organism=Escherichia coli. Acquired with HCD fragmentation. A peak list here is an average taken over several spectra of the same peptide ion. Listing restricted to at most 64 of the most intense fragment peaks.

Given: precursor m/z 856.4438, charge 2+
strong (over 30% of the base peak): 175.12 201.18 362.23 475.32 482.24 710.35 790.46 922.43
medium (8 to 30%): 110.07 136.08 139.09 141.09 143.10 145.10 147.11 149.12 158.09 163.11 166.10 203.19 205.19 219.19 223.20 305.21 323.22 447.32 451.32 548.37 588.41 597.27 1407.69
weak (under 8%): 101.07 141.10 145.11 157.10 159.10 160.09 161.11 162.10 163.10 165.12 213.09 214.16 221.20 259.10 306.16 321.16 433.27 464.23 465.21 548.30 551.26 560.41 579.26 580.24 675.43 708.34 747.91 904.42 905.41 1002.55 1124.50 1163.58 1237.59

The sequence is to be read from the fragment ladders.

Precursor m/z = 856.4438, charge = 2+, neutral mass = 1710.873 Da.

From a start of water plus a proton (19.018), the y ions read from the C-terminal end:
y1 175.12: +156.10 = R
y ion 482.24: +307.12 = an open gap
y ion 597.27: +115.03 = tentatively D
y ion 710.35: +113.08 = L/I
y ion 922.43: +212.08 = possibly D + P (order not shown)
y ion 1124.50: +202.07 = possibly A + M, or C + V, or D + S (order not shown)
y ion 1237.59: +113.09 = L/I
From the last y ion to the whole peptide (MH+): 474.29 = an open gap

For the b series, read from the N-terminus and start from a proton (1.007):
b1 362.23: +361.22 = G with the terminal +304.21
b2 475.32: +113.09 = L/I
b3 588.41: +113.09 = L/I
b4 675.43: +87.02 = S
b5 790.46: +115.03 = D
b7 1002.55: +212.09 = possibly D + P (order not shown)

Sequence with mass gaps: [+304.2054]-GLLSD[gap 212.09]L[gap 115.03][gap 307.12]R. Each L may be isoleucine.

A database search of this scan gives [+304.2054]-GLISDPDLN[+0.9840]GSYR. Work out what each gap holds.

212.09 = PD (calculated 212.080)
115.03 = N[+0.9840] (calculated 115.027)
307.12 = GSY (calculated 307.117)
The peptide's calculated mass is 1710.873 Da.

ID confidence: 0.99
Fragment matches: {"imm(Y)": 136.08, "y1-NH3": 158.09, "y1": 175.12, "DP internal": 213.09, "whole tag": 305.21, "y2-NH3": 321.16, "b1": 362.23, "a2": 447.32, "y4-H2O": 464.23, "y4-NH3": 465.21, "b2": 475.32, "y4": 482.24, "a3": 560.41, "y5-H2O": 579.26, "y5-NH3": 580.24, "b3": 588.41, "y5": 597.27, "b4": 675.43, "y6": 710.35, "b5": 790.46, "y8-H2O": 904.42, "y8-NH3": 905.41, "y8": 922.43, "b7": 1002.55, "y10": 1124.50, "y11": 1237.59}